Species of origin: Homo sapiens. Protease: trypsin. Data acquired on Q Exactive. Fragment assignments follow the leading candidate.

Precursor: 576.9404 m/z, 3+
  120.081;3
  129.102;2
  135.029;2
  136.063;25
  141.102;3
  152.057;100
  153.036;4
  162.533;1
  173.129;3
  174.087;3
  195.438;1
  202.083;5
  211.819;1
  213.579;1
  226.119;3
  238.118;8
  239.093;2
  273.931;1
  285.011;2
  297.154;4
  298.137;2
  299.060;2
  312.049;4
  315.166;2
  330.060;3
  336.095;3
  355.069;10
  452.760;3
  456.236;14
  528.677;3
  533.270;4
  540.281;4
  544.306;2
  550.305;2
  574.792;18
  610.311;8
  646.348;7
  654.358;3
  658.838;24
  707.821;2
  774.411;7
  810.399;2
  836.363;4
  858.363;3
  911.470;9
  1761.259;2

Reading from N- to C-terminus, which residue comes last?
R, arginine.

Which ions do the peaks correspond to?
533.270: y(5); 646.348: y(6); 774.411: y(7); 911.470: y(8); 456.236: y(8)++; 540.281: y(10)++; 707.821: y(13)++; 202.083: b(2); 315.166: b(3); 574.792: y(11)-H3PO4++; 610.311: y(12)-H3PO4++; 658.838: y(13)-H3PO4++; 297.154: b(3)-H2O; 298.137: b(3)-NH3; 174.087: a(2); 336.095: internal PAS(ph)

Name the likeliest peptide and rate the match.
NSLPAS(ph)PAHQLSSSPR [99%]